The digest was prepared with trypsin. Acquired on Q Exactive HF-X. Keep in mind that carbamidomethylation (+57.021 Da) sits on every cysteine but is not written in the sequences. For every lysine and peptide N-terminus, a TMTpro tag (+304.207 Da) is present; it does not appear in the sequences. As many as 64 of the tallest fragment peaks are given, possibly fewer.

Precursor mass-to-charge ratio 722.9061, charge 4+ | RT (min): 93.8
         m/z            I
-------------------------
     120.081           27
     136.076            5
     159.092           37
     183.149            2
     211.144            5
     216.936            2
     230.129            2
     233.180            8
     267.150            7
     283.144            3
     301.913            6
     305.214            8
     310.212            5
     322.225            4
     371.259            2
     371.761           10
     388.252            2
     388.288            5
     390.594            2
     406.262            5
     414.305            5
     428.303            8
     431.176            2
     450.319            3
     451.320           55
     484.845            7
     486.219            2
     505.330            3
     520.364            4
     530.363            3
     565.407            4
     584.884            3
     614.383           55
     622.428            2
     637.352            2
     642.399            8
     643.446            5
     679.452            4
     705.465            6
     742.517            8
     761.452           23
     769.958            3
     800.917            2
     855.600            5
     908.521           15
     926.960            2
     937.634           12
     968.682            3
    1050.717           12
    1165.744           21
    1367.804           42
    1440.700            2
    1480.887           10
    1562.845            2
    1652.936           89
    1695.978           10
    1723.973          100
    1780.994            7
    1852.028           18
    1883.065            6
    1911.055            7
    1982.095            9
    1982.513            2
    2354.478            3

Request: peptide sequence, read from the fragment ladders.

Since the precursor at m/z 722.9061 has charge 4+, its neutral mass is 2887.595 Da.

The y ladder begins at 19.018 (water plus a proton) and is read from the C-terminus:
y1 451.320: +432.302 = K(+304.21)
y2 614.383: +163.063 = Y
y3 761.452: +147.069 = F
y4 908.521: +147.069 = F
Mass difference, last y ion to MH+: 1980.08 = a stretch of undetermined residues

b ions in order from the N-terminus, measured from a proton (1.007):
b1 406.262: +405.255 = T with the terminal +304.21
b2 505.330: +99.068 = V
b3 937.634: +432.304 = K(+304.21)
b4 1050.717: +113.083 = L/I
b5 1165.744: +115.027 = D
b7 1367.804: +202.060 = a gap (could be A + M, or D + S, in either order)
b8 1480.887: +113.083 = L/I
b10 1652.936: +172.049 = a gap (could be D + G, in either order)
b11 1723.973: +71.037 = A

b 1723.973 plus y 908.521 differs from the neutral mass plus two protons by 257.12 = a gap (could be A + W, or E + Q, in either order)

The steps fix TVKLD(202.060 Da)L(172.049 Da)A(257.12 Da)FFYK, where a mass stands for residues that they leave open. Mass does not tell L from I, so L stands for either.

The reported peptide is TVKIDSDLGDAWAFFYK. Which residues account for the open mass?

202.060 = SD (calculated 202.059)
172.049 = GD (calculated 172.048)
257.12 = WA (calculated 257.116)
The whole peptide comes to 2887.594 Da, against 2887.595 measured.

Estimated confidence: high, 99%
Ion assignments: 451.32 -> y1, 614.38 -> y2, 761.45 -> y3, 908.52 -> y4, 406.26 -> b1, 505.33 -> b2, 937.63 -> b3, 1050.72 -> b4, 1165.74 -> b5, 1367.80 -> b7, 1480.89 -> b8, 1652.94 -> b10, 1723.97 -> b11, 1695.98 -> a11, 431.18 -> int IDSD, 120.08 -> imm F, 136.08 -> imm Y, 159.09 -> imm W, 305.21 -> whole tag